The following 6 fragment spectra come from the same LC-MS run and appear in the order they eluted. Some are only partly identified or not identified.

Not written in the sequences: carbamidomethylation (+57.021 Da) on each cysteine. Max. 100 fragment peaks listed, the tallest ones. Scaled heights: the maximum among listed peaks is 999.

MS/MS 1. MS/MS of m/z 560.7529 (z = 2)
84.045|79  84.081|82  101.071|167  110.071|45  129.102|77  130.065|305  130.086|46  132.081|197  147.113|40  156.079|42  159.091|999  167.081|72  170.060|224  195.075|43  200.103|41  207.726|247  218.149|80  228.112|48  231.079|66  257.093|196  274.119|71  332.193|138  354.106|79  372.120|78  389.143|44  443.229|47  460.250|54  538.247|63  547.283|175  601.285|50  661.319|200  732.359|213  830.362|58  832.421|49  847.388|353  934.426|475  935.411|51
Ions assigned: 147.113 = y(1) +K, 218.149 = y(2) +A, 332.193 = y(3) +N, 460.250 = y(4) +Q, 547.283 = y(5) +S, 661.319 = y(6) +N, 732.359 = y(7) +A, 847.388 = y(8) +D, 934.426 = y(9) +S, 274.119 = b(2) +WS, 389.143 = b(3) +D, 129.102 = y(1)-H2O, 130.086 = y(1)-NH3, 443.229 = y(4)-NH3, 830.362 = y(8)-NH3, 84.045 = Imm-Q-NH3, 84.081 = Imm-K-NH3, 101.071 = Imm-Q, 159.091 = Imm-W
Putative IDs: {"WSDANSQNAK": "99%"}
Share of listed intensity explained: 64%
Backbone bonds with an ion: 9 of 9
Protein match: PPE family domain-containing protein (RAM_01200, A0A9R0NQF8)

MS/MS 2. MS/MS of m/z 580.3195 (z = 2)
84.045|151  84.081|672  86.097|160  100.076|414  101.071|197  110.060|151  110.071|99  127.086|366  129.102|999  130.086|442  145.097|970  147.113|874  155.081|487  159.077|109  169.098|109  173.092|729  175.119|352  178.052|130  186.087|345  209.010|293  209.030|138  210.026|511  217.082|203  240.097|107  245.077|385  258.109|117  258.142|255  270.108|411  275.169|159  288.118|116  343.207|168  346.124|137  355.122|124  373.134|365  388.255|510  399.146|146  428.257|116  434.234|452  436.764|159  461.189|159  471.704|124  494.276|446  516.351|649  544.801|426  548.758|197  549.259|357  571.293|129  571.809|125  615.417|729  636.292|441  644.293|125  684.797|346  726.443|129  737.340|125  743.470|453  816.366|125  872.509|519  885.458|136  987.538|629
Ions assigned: 147.113 = y(1) +K, 275.169 = y(2) +Q, 388.255 = y(3) +L, 516.351 = y(4) +K, 615.417 = y(5) +V, 743.470 = y(6) +Q, 872.509 = y(7) +E, 436.764 = y(7)++, 987.538 = y(8) +D, 494.276 = y(8)++, 544.801 = y(9)++ +T, 173.092 = b(2) +AT, 288.118 = b(3) +D, 644.293 = b(6) +EQV, 885.458 = b(8) +KL, 129.102 = y(1)-H2O, 130.086 = y(1)-NH3, 258.142 = y(2)-NH3, 726.443 = y(6)-NH3, 428.257 = y(7)-NH3++, 155.081 = b(2)-H2O, 270.108 = b(3)-H2O, 399.146 = b(4)-H2O, 434.234 = b(8)-H2O++, 145.097 = a(2), 571.809 = parent-NH3++, 217.082 = internal-TD, 240.097 = internal-EQ-H2O, 245.077 = internal-DE, 258.109 = internal-EQ, 346.124 = internal-TDE, 355.122 = internal-DEQ-H2O, 373.134 = internal-DEQ, 84.045 = Imm-E-H2O, 84.081 = Imm-K-NH3, 86.097 = Imm-L/I, 101.071 = Imm-Q
Putative IDs: {"ATDEQVKLQK": "99%"}
Share of listed intensity explained: 73%
Backbone bonds with an ion: 9 of 9
Protein match: Dipeptide/oligopeptide ABC transporter periplasmic protein (RAM_41245, A0A9R0P5V1)

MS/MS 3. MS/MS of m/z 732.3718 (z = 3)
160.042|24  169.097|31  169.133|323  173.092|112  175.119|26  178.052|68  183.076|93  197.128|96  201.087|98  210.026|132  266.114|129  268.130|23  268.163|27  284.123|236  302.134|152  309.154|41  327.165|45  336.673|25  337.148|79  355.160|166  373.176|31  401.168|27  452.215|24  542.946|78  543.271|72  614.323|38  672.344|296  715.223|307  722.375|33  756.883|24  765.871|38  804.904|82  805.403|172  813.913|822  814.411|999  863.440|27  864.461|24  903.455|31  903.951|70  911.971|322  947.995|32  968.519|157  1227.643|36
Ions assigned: 672.344 = y(7), 336.673 = y(7)++, 968.519 = y(10) +PAK, 1227.643 = y(13) +GTT, 614.323 = y(13)++, 813.913 = y(17)++, 863.440 = y(18)++ +V, 911.971 = y(19)++ +P, 201.087 = b(2) +EA, 302.134 = b(3) +T, 373.176 = b(4) +A, 804.904 = y(17)-H2O++, 805.403 = y(17)-NH3++, 903.455 = y(19)-NH3++, 183.076 = b(2)-H2O, 284.123 = b(3)-H2O, 355.160 = b(4)-H2O, 452.215 = b(5)-H2O, 173.092 = a(2), 169.097 = internal-AP, 169.133 = internal-PV-CO, 197.128 = internal-PV, 268.163 = internal-APV, 814.411 = y(17)++ isotope
Putative IDs: {"EATAPVPSTNGTTPAKPAGASRN": "90%"}
Share of listed intensity explained: 78%
Backbone bonds with an ion: 8 of 22
Protein match: Uncharacterized protein (RAM_00120, A0A9R0U4C7)

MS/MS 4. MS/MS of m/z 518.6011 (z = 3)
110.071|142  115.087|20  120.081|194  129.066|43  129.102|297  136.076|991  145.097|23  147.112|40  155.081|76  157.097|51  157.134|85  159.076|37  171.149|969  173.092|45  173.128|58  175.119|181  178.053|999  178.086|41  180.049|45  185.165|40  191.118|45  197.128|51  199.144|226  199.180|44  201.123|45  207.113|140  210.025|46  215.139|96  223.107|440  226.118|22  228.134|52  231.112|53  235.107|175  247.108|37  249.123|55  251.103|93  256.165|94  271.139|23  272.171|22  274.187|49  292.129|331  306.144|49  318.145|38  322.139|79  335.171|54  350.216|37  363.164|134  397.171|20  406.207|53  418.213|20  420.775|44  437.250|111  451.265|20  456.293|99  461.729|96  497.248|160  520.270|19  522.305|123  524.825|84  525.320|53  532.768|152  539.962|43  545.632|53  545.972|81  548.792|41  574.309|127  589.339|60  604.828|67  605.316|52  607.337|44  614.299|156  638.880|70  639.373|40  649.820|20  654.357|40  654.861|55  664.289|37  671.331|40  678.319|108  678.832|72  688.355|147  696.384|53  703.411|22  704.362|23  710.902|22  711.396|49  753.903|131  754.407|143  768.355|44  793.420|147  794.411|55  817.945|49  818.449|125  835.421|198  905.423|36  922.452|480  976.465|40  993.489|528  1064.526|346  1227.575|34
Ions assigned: 175.119 = y(1) +R, 274.187 = y(2) +V, 437.250 = y(3) +Y, 574.309 = y(4) +H, 688.355 = y(5) +N, 835.421 = y(6) +F, 418.213 = y(6)++, 922.452 = y(7) +S, 461.729 = y(7)++, 993.489 = y(8) +A, 497.248 = y(8)++, 1064.526 = y(9) +A, 532.768 = y(9)++, 614.299 = y(10)++ +Y, 649.820 = y(11)++ +A, 199.144 = b(2) +VV, 256.165 = b(3) +G, 671.331 = y(5)-NH3, 905.423 = y(7)-NH3, 976.465 = y(8)-NH3, 171.149 = a(2), 129.066 = internal-GA, 129.102 = internal-VG-CO, 157.097 = internal-VG, 159.076 = internal-AS, 207.113 = internal-AY-CO, 228.134 = internal-VGA, 235.107 = internal-AY, 292.129 = internal-GAY, 306.144 = internal-AYA, 363.164 = internal-GAYA, 110.071 = Imm-H, 120.081 = Imm-F, 136.076 = Imm-Y
Putative IDs: {"VVGAYAASFNHYVR": "99%"}
Share of listed intensity explained: 58%
Backbone bonds with an ion: 12 of 13
Protein match: Peptidase S10, serine carboxypeptidase (RAM_42055, A0A9R0P5T1)

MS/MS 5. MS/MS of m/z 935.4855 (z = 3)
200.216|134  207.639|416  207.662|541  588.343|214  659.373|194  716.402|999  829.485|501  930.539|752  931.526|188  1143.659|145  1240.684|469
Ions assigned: 588.343 = y(6), 659.373 = y(7) +A, 716.402 = y(8) +G, 829.485 = y(9) +I, 930.539 = y(10) +T, 1143.659 = y(12) +NV
Putative IDs: {"GTTSIGEGSTVGPDSTLTNVTIGAGASVVR": "60%"}

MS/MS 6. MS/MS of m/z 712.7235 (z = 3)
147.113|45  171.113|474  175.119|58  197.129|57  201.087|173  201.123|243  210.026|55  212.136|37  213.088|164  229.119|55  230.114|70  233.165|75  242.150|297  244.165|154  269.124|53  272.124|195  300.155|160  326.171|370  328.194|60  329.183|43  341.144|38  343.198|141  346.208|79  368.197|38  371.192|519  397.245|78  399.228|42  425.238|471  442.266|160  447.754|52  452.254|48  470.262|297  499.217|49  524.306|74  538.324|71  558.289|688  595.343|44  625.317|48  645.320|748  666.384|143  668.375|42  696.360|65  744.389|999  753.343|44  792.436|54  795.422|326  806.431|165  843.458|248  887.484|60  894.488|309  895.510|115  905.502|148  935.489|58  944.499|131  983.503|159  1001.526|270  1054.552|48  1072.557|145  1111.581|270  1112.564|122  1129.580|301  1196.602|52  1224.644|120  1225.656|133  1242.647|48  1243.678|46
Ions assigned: 147.113 = y(1) +K, 346.208 = y(3) +QA, 558.289 = y(5) +PD, 645.320 = y(6) +S, 744.389 = y(7) +V, 843.458 = y(8) +V, 944.499 = y(9) +T, 1001.526 = y(10) +G, 1072.557 = y(11) +A, 1129.580 = y(12) +G, 171.113 = b(2) +VA, 242.150 = b(3) +A, 371.192 = b(4) +E, 470.262 = b(5) +V, 795.422 = b(8) +PDI, 894.488 = b(9) +V, 201.123 = y(2)-NH3, 329.183 = y(3)-NH3, 1054.552 = y(11)-H2O, 1111.581 = y(12)-H2O, 1112.564 = y(12)-NH3, 1224.644 = y(13)-H2O, 452.254 = b(5)-H2O, 343.198 = a(4), 442.266 = a(5), 197.129 = internal-VP, 201.087 = internal-AE, 213.088 = internal-PD, 229.119 = internal-EV, 230.114 = internal-AGT, 272.124 = internal-AAE, 300.155 = internal-AEV, 326.171 = internal-EVP, 341.144 = internal-PDQ, 425.238 = internal-VPDI, 538.324 = internal-PDIVI, 595.343 = internal-PDIVIG, 1225.656 = y(13)-H2O isotope
Putative IDs: {"VAAEVPDIVIGAGTVVSPDQAK": "99%"}
Share of listed intensity explained: 81%
Backbone bonds with an ion: 16 of 21
Protein match: 2-dehydro-3-deoxy-phosphogluconate aldolase (RAM_11945, A0A9R0NUF6)

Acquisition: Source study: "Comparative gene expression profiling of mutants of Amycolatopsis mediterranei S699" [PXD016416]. organism=Amycolatopsis mediterranei S699. Recorded for this sample: material: cells. The proteins had been digested by trypsin. Analysis was carried out on Q Exactive.